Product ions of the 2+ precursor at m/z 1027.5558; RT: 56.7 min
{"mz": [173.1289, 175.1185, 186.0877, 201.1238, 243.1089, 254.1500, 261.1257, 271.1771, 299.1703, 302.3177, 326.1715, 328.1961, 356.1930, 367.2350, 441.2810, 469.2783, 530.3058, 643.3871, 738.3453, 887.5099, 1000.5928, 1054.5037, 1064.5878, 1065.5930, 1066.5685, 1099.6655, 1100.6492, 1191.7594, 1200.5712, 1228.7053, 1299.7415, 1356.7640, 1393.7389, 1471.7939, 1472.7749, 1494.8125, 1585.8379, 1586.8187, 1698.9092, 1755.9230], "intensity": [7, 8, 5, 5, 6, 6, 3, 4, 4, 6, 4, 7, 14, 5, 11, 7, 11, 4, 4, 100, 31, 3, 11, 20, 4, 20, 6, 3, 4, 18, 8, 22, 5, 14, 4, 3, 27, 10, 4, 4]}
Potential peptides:
  GGALGINDGAEVIPFINQLR: very high
PTMs: none; Calculated monoisotopic mass: 2053.0956 Da; Mass error: +0.7 ppm; Matched intensity: 76%; Bonds covered: 14 of 19; Stretches of unproven order: G1-A3, P14-F15, N17-L19
Peak identities:
* 175.1185 = y1
* 186.0877 = b3
* 243.1089 = int(NQ)
* 271.1771 = y2-NH3
* 299.1703 = b4
* 328.1961 = a5
* 356.1930 = b5
* 441.2810 = a6
* 469.2783 = b6
* 530.3058 = y4
* 643.3871 = y5
* 738.3453 = b9-NH3
* 887.5099 = y7
* 1000.5928 = y8
* 1054.5037 = b12
* 1099.6655 = y9
* 1228.7053 = y10
* 1299.7415 = y11
* 1356.7640 = y12
* 1471.7939 = y13
* 1585.8379 = y14
* 1698.9092 = y15
* 1755.9230 = y16

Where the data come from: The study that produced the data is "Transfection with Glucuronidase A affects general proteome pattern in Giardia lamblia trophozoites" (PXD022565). organism=Giardia duodenalis assemblage B. Recorded for this sample: strain: WBC6; material: trophozoites; genotype: wild type (untransfected); medium: modified TYI-S-33. For digestion, trypsin was used. The peptide ions were fragmented by HCD; the mass spectrometer was Q Exactive HF.